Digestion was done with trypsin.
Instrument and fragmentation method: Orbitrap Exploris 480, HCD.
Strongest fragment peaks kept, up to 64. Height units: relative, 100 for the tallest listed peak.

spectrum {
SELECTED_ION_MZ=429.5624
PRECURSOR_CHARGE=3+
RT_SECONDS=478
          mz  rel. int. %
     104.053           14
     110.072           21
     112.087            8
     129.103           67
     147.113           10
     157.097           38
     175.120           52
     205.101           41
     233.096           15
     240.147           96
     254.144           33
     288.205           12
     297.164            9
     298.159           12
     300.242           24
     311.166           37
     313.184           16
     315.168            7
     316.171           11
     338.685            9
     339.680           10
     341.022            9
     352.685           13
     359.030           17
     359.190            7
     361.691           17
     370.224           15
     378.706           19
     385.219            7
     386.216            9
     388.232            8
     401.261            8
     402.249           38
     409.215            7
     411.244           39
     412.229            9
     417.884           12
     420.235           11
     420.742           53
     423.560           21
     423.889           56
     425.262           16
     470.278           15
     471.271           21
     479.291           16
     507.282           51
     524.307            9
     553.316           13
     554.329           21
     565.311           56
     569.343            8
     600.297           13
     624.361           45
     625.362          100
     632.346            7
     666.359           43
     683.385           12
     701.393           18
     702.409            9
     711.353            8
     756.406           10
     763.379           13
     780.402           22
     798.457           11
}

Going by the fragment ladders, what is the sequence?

Precursor: m/z 429.5624; charge: 3+; neutral mass: 1285.665 Da.

Starting from water plus a proton (19.018), the y series reads from the C-terminus:
y1 175.120: +156.102 = R
y2 288.205: +113.085 = L/I
y3 402.249: +114.044 = N
y4 565.311: +163.062 = Y
y5 666.359: +101.048 = T
y6 780.402: +114.043 = N
Gap between the last y ion and the whole peptide (MH+): 506.27 = an unassigned stretch

b series, N-terminal residue first, counted from a proton (1.007):
b 370.224: +369.217 = an unassigned stretch
b 507.282: +137.058 = H

What the steps support is (369.217 Da)HNTYNLR; they leave the rest open. L is written for L/I.

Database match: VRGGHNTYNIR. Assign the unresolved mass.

369.217 Da is VRGG, whose residues add up to 369.212.
Calculated mass 1285.664 Da; observed 1285.665 Da.

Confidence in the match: 0.99
Fragment assignments: y4+ (565.311), parent-NH3+++ (423.889), y1+ (175.120), b5+ (507.282), y5+ (666.359), y3+ (402.249), b6++ (311.166), b5++ (254.144), y6+ (780.402), imm. H (110.072), parent-H2O+++ (423.560), b7++ (361.691), b4+ (370.224), y6-NH3+ (763.379), b7-H2O++ (352.685), y2+ (288.205), imm. R-NH3 (112.087), y3-NH3+ (385.219)
Further peaks fit a co-eluting peptide: RALEVNR (2+, m/z 429.25): y3+ (388.232), b4+ (470.278), b5+ (569.343), b6+ (683.385), y6+ (701.393)